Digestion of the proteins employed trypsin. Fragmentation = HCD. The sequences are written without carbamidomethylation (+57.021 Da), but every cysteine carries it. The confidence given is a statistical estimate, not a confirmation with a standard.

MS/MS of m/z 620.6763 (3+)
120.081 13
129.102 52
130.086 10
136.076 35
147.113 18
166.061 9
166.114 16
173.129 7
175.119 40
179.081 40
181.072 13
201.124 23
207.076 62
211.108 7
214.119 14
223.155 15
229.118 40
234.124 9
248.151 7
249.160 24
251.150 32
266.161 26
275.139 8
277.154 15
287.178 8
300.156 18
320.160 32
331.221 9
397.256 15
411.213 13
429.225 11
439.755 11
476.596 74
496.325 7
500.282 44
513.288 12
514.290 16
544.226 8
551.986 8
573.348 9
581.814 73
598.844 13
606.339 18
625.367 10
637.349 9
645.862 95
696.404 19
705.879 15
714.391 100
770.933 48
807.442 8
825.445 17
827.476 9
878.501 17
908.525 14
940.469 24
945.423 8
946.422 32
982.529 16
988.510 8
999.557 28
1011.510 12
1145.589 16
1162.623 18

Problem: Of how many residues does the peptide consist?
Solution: Peptide length = 14 residues.

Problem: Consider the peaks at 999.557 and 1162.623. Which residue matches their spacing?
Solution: Gap of 163.066 observed, consistent with residue mass 163.063 for tyrosine (Y).

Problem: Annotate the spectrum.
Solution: y1 +R = 175.119 | y2 +R = 331.221 | y2 2+ = 166.114 | y4 +LE = 573.348 | y4 2+ = 287.178 | y8 = 999.557 | y8 2+ = 500.282 | y9 +Y = 1162.623 | y9 2+ = 581.814 | y10 2+ +K = 645.862 | y11 2+ +H = 714.391 | y11 3+ = 476.596 | y12 2+ +I = 770.933 | y12 3+ = 514.290 | y13 2+ +I = 827.476 | y13 3+ = 551.986 | b1 +(+43.01)-Y = 207.076 | b2 +I = 320.160 | y8-NH3 = 982.529 | y9-NH3 = 1145.589 | y10-NH3 2+ = 637.349 | y11-NH3 2+ = 705.879 | a1 = 179.081 | int(SL-CO) = 173.129 | int(SL) = 201.124 | int(IH-CO) = 223.155 | int(IH) = 251.150 | int(HK) = 266.161 | int(HKY) = 429.225 | imm. Y = 136.076

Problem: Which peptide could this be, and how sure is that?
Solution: (+43.01)-YIIHKYPSLELERR
Probability correct: 99%
Lower-ranked matches: -